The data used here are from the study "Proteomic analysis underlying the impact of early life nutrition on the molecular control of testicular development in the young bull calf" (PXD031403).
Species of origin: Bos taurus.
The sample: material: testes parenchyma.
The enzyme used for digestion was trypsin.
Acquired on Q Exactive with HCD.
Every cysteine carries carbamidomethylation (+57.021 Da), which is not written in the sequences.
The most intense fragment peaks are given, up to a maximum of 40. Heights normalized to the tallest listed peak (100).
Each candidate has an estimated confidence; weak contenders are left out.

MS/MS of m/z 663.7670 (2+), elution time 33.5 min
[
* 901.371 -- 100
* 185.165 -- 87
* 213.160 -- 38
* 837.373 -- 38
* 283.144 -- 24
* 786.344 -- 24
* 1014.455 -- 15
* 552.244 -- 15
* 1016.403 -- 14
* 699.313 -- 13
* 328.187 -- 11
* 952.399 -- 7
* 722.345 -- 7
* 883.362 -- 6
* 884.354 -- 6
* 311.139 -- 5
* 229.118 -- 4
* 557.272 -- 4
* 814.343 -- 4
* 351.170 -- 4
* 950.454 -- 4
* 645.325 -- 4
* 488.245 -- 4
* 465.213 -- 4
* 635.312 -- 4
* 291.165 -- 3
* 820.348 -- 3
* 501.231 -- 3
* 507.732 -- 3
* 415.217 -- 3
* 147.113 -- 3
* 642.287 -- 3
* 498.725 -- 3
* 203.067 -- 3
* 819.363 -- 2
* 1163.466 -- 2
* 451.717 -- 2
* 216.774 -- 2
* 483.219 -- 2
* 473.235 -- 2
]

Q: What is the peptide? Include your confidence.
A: YFDSGDYNM[+15.9949]AK (prob. 98%)

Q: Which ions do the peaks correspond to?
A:
mz,ion
147.113,y1
283.144,a2
311.139,b2
642.287,y5
814.343,y7
837.373,y8-CH4SO
883.362,y8-H2O
901.371,y8
952.399,y9-CH4SO
1016.403,y9
1163.466,y10

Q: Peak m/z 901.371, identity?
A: The peak at m/z 901.371 is assigned to y8, which represents the last 8 residues (SGDYNMAK), charge 1+.

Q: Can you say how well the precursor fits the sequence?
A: The theoretical value, m/z 663.7690, yields a relative error of -3.0 ppm.

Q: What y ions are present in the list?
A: y1, y5, y7, y8, y9 and y10.